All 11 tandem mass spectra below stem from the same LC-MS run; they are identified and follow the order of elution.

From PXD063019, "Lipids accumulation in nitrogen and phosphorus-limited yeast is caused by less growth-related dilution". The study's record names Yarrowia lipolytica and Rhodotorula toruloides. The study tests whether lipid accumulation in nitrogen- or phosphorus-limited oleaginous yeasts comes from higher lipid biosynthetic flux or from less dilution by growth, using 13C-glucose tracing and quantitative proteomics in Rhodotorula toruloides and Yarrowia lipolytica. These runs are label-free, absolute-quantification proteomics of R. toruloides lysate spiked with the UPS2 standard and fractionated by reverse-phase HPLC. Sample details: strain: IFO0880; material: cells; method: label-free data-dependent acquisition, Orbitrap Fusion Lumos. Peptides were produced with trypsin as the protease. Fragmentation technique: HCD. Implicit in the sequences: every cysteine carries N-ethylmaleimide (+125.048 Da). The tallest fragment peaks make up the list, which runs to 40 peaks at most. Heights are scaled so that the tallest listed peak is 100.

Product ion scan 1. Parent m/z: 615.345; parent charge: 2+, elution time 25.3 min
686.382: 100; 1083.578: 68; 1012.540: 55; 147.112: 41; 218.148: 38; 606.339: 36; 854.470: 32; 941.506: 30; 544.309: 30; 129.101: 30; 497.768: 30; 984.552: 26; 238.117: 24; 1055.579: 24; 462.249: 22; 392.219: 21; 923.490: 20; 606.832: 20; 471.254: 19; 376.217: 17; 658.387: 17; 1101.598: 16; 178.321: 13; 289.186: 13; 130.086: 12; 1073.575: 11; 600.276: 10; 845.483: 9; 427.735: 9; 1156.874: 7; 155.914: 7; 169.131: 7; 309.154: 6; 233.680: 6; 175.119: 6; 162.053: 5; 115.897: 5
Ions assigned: 147.112 = y1 +K | 218.148 = y2 +A | 289.186 = y3 +A | 376.217 = y4 +S | 544.309 = y6 +PA | 845.483 = y9 +TSL | 1073.575 = y11 +EV | 686.382 = b6 | 392.219 = b7^2 +P | 854.470 = b8 +A | 427.735 = b8^2 | 941.506 = b9 +S | 471.254 = b9^2 | 1012.540 = b10 +A | 1083.578 = b11 +A | 129.101 = y1-H2O | 130.086 = y1-NH3 | 1055.579 = y11-H2O | 923.490 = b9-H2O | 462.249 = b9-H2O^2 | 497.768 = b10-H2O^2 | 658.387 = a6 | 606.339 = p-H2O^2 | 606.832 = p-NH3^2
Best hit: REVTSLPASAAK
Certainty: confident
Modified residues: none | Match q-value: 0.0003 | Observed mass: 1228.675 Da | Stretches of unproven order: E2-V3, T4-L6

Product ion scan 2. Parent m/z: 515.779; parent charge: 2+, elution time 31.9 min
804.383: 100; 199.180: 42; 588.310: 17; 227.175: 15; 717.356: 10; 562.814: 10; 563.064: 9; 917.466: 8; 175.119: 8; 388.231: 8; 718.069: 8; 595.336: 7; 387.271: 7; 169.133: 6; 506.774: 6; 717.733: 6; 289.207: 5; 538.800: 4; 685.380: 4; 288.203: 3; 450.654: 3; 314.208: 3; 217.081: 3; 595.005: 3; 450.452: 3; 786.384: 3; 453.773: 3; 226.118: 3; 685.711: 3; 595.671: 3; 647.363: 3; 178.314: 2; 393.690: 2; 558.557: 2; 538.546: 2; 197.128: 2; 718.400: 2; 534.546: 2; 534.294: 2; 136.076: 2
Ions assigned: 175.119 = y1 +R | 388.231 = y4 +GGV | 588.310 = y6 +AE | 717.356 = y7 +E | 804.383 = y8 +S | 917.466 = y9 +L | 227.175 = b2 +LL | 314.208 = b3 +S | 393.690 = y8-H2O^2 | 199.180 = a2 | 506.774 = p-H2O^2 | 217.081 = int. SE
Best hit: LLSEAEGGVR
Certainty: confident
Modified residues: none | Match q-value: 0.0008 | Taxon: Rhodotorula toruloides | Observed mass: 1029.543 Da | Stretches of unproven order: A5-E6, G7-V9

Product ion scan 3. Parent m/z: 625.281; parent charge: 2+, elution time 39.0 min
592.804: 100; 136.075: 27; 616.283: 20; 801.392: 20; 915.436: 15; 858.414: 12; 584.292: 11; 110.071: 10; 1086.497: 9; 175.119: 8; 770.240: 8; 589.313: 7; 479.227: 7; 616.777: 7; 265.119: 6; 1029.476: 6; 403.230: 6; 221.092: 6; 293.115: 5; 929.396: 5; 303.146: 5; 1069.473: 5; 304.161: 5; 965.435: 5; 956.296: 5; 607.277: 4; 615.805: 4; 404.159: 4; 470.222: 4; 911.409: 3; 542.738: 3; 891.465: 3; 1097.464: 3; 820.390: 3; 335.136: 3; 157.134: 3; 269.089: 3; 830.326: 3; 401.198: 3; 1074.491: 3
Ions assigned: 175.119 = y1 +R | 304.161 = y2 +E | 403.230 = y3 +V | 589.313 = y4 +W | 801.392 = y6 +PD | 401.198 = y6^2 | 858.414 = y7 +G | 915.436 = y8 +G | 1029.476 = y9 +N | 1086.497 = y10 +G | 221.092 = b2 +YG | 335.136 = b3 +N | 1069.473 = y10-NH3 | 616.283 = p-H2O^2 | 616.777 = p-NH3^2 | 136.075 = immonium Y
Best hit: YGNGGPDWVER
Certainty: confident
Modified residues: none | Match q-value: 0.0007 | Observed mass: 1248.547 Da | Stretches of unproven order: P6-D7

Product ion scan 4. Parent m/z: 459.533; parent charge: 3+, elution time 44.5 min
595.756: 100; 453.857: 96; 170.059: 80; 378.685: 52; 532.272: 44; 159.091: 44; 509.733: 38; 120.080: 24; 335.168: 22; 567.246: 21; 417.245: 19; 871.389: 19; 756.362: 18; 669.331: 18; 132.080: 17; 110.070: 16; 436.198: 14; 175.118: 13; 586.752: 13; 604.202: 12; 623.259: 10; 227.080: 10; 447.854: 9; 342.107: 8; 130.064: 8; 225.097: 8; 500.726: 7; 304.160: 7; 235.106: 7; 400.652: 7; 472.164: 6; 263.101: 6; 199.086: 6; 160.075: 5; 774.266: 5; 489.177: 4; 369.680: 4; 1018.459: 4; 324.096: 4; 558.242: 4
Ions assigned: 175.118 = y1 +R | 304.160 = y2 +E | 417.245 = y3 +I | 532.272 = y4 +D | 669.331 = y5 +H | 335.168 = y5^2 | 756.362 = y6 +S | 378.685 = y6^2 | 871.389 = y7 +D | 436.198 = y7^2 | 1018.459 = y8 +F | 509.733 = y8^2 | 567.246 = y9^2 +D | 595.756 = y10^2 +G | 369.680 = y6-H2O^2 | 500.726 = y8-H2O^2 | 558.242 = y9-H2O^2 | 586.752 = y10-H2O^2 | 453.857 = p-NH3^3 | 225.097 = int. SH | 235.106 = int. DF-CO | 263.101 = int. DF | 110.070 = immonium H | 120.080 = immonium F | 159.091 = immonium W
Best hit: WGDFDSHDIER
Certainty: confident
Modified residues: none | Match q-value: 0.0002 | Observed mass: 1375.577 Da | Stretches of unproven order: none

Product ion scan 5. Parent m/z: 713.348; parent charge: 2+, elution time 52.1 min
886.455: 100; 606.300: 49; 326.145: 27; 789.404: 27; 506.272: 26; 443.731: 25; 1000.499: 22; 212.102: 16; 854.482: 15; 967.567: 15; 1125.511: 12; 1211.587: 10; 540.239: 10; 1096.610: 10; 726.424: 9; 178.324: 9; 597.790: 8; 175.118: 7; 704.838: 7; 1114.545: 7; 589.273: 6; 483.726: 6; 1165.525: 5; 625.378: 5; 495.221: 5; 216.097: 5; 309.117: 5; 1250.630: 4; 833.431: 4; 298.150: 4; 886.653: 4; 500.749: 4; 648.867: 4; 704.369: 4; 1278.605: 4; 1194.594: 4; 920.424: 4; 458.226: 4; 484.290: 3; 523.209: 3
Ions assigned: 175.118 = y1 +R | 506.272 = y4 +PAY | 789.404 = y6 +PW | 886.455 = y7 +P | 443.731 = y7^2 | 1000.499 = y8 +N | 500.749 = y8^2 | 1114.545 = y9 +N | 1211.587 = y10 +P | 606.300 = y10^2 | 540.239 = b5 | 920.424 = b8 +PPW | 597.790 = y10-NH3^2 | 523.209 = b5-NH3 | 704.838 = p-NH3^2 | 212.102 = int. PN | 326.145 = int. PNN
Best hit: VDPNNPPWPAYR
Certainty: confident
Modified residues: none | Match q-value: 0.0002 | Observed mass: 1424.681 Da | Stretches of unproven order: V1-D2, P7-W8, P9-Y11

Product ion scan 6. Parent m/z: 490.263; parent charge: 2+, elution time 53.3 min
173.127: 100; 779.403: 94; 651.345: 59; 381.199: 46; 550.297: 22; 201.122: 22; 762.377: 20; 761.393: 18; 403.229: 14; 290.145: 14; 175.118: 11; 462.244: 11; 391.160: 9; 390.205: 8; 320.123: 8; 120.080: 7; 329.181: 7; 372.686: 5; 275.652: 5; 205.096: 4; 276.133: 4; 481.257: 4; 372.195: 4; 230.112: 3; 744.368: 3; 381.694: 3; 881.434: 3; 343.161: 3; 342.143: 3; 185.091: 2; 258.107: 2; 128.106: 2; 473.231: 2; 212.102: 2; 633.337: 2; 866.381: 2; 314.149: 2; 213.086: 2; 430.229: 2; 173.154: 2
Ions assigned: 175.118 = y1 +R | 290.145 = y2 +D | 403.229 = y3 +L | 550.297 = y4 +F | 275.652 = y4^2 | 651.345 = y5 +T | 779.403 = y6 +Q | 390.205 = y6^2 | 201.122 = b2 +SI | 329.181 = b3 +Q | 430.229 = b4 +T | 633.337 = y5-H2O | 761.393 = y6-H2O | 762.377 = y6-NH3 | 381.199 = y6-H2O^2 | 381.694 = y6-NH3^2 | 173.127 = a2 | 481.257 = p-H2O^2 | 212.102 = int. QT-H2O | 230.112 = int. QT | 120.080 = immonium F
Best hit: SIQTFLDR
Certainty: confident
Modified residues: none | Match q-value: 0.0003 | Observed mass: 978.511 Da | Stretches of unproven order: S1-I2

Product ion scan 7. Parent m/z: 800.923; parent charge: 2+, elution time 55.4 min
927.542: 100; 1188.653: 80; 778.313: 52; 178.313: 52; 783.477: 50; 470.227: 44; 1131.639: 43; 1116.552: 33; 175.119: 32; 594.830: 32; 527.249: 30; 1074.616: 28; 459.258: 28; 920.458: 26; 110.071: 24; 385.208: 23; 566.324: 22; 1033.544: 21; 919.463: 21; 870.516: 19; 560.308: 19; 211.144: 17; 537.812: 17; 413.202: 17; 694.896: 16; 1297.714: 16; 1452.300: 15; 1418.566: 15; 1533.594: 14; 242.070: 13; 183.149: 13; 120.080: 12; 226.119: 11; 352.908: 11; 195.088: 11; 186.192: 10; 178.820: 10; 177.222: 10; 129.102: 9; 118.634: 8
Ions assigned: 870.516 = y8 | 927.542 = y9 +G | 1074.616 = y10 +F | 537.812 = y10^2 | 1131.639 = y11 +G | 566.324 = y11^2 | 1188.653 = y12 +G | 594.830 = y12^2 | 694.896 = y14^2 +SL | 413.202 = b4 | 470.227 = b5 +G | 527.249 = b6 +G | 1116.552 = b12 | 129.102 = y1-H2O | 385.208 = a4 | 226.119 = int. PQ | 120.080 = immonium F
Best hit: (pyro)-QTSLGGFGASARPQLK
Certainty: probable
Modified residues: cyclisation to pyroglutamate on the N-terminus | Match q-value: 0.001 | Observed mass: 1599.831 Da | Stretches of unproven order: Q1-T2, S3-L4, A9-R12, P13-K16

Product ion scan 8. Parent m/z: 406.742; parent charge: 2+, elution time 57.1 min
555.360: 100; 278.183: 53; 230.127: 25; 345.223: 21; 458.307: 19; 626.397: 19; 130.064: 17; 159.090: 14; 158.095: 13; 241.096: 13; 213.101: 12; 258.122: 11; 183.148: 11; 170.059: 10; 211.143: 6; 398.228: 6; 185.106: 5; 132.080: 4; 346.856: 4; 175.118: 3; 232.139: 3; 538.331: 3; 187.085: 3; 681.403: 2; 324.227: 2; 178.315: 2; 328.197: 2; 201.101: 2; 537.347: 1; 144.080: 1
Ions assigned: 175.118 = y1 +R | 232.139 = y2 +G | 345.223 = y3 +L | 458.307 = y4 +L | 555.360 = y5 +P | 278.183 = y5^2 | 626.397 = y6 +A | 258.122 = b2 +WA | 328.197 = y3-NH3 | 538.331 = y5-NH3 | 230.127 = a2 | 398.228 = p-NH3^2 | 183.148 = int. PL-CO | 211.143 = int. PL | 324.227 = int. PLL | 159.090 = immonium W
Best hit: WAPLLGR
Certainty: confident
Modified residues: none | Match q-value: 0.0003 | Observed mass: 811.469 Da | Stretches of unproven order: none

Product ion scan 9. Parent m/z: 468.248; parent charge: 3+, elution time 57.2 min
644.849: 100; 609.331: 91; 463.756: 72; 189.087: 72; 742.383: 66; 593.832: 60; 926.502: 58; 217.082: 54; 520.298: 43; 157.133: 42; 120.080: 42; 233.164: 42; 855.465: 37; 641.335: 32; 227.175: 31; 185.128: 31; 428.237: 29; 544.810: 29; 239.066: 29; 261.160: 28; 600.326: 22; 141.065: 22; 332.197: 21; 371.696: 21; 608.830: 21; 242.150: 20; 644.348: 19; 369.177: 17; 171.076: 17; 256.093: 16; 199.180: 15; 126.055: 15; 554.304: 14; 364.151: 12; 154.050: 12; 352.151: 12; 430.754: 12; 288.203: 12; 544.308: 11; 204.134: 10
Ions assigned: 288.203 = y2 +LR | 554.304 = y4 +HE | 641.335 = y5 +S | 742.383 = y6 +T | 371.696 = y6^2 | 855.465 = y7 +L | 428.237 = y7^2 | 926.502 = y8 +A | 463.756 = y8^2 | 520.298 = y9^2 +L | 593.832 = y10^2 +F | 217.082 = b2 +SE | 364.151 = b3 +F | 189.087 = a2 | 157.133 = int. LA-CO | 185.128 = int. LA | 233.164 = int. FL-CO | 261.160 = int. FL | 332.197 = int. FLA | 120.080 = immonium F
Best hit: SEFLALTSHELR
Certainty: confident
Modified residues: none | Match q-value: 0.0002 | Observed mass: 1401.722 Da | Stretches of unproven order: S1-E2, H9-E10, L11-R12

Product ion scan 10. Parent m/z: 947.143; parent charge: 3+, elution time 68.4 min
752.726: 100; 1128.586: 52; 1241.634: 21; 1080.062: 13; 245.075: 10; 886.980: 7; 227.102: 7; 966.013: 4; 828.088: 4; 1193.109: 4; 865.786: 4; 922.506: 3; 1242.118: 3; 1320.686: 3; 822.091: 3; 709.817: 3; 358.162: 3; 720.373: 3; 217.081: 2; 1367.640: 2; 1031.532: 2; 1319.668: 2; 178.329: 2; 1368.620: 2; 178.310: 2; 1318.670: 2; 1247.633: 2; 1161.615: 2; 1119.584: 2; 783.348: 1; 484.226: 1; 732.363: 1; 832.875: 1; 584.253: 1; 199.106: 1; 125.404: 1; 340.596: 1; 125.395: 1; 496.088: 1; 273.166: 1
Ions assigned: 886.980 = y17^2 | 922.506 = y18^2 +A | 966.013 = y19^2 +S | 1031.532 = y20^2 +M | 1080.062 = y21^2 +P | 1128.586 = y22^2 +P | 1193.109 = y23^2 +E | 1241.634 = y24^2 +P | 828.088 = y24^3 | 865.786 = y25^3 +L | 245.075 = b2 +DE | 358.162 = b3 +L | 584.253 = b5 +PE | 1119.584 = y22-H2O^2 | 217.081 = a2 | 199.106 = int. PT | 227.102 = int. PE
Best hit: DELPEPPMSAPIVRPTTPSSPSTTGFK
Certainty: probable
Modified residues: none | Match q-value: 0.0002 | Observed mass: 2838.407 Da | Stretches of unproven order: D1-E2, P11-K27

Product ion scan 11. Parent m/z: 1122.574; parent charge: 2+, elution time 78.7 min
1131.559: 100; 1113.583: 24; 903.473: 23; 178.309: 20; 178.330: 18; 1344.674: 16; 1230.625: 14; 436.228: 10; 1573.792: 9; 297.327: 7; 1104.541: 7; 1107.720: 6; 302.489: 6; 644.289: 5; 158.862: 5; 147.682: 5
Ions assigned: 436.228 = y3 +FNR | 903.473 = y7 | 1131.559 = y9 +PM | 1230.625 = y10 +V | 1344.674 = y11 +N | 1573.792 = y14 +SAA | 1113.583 = b13
Best hit: IVGSLSGGSAANVPMPEQLFNR
Certainty: probable
Modified residues: none | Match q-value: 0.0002 | Observed mass: 2243.133 Da | Stretches of unproven order: I1-G8, S9-A11, P14-M15, P16-L19, F20-R22